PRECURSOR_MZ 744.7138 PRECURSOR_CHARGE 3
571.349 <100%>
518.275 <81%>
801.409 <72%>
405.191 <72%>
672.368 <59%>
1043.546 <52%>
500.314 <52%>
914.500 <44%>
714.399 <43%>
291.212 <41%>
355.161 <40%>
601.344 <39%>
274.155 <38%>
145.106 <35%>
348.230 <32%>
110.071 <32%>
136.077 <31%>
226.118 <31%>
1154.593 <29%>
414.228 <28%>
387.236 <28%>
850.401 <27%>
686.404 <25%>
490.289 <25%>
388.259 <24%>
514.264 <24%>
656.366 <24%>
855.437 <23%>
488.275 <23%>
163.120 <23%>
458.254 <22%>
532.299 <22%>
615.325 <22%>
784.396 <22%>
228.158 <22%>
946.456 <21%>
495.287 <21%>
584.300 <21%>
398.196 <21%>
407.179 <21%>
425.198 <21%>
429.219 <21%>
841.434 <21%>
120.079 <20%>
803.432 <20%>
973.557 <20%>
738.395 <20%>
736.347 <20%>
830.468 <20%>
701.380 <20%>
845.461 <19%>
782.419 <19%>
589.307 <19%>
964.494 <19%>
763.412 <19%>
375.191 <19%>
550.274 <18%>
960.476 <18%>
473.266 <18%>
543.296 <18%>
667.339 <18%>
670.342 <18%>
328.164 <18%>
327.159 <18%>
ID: [iTRAQ4plex]-MEIPVYSPQEIEAAVQQR
Match probability: 0.99
Modified residues: an iTRAQ 4-plex tag on the N-terminus; Chemical formula: C95[13C]3H158N25[15N]O31S; Calculated mass: 2231.1378 Da; Precursor error: -8.2 ppm; Matched intensity: 36%; Bond coverage: 10 of 17; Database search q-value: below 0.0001; Species: Acidithiobacillus ferrooxidans; Precursor neutral mass: 2231.120 Da; Order not shown by the fragments: M1-E2, Y6-S7, P8-Q9, A14-R18
What each peak is: 601.344 = y5 | 672.368 = y6 | 801.409 = y7 | 914.500 = y8 | 1043.546 = y9 | 405.191 = b2 | 518.275 = b3 | 615.325 = b4 | 714.399 = b5 | 964.494 = b7 | 784.396 = y7-NH3 | 1154.593 = y10-NH3 | 490.289 = a3 | 686.404 = a5 | 355.161 = int. PQE | 136.077 = imm. Y

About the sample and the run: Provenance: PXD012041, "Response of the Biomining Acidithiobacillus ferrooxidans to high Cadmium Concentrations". The sample comes from Acidithiobacillus ferrooxidans ATCC 53993. Protease: trypsin. The measurements were made on TripleTOF 5600.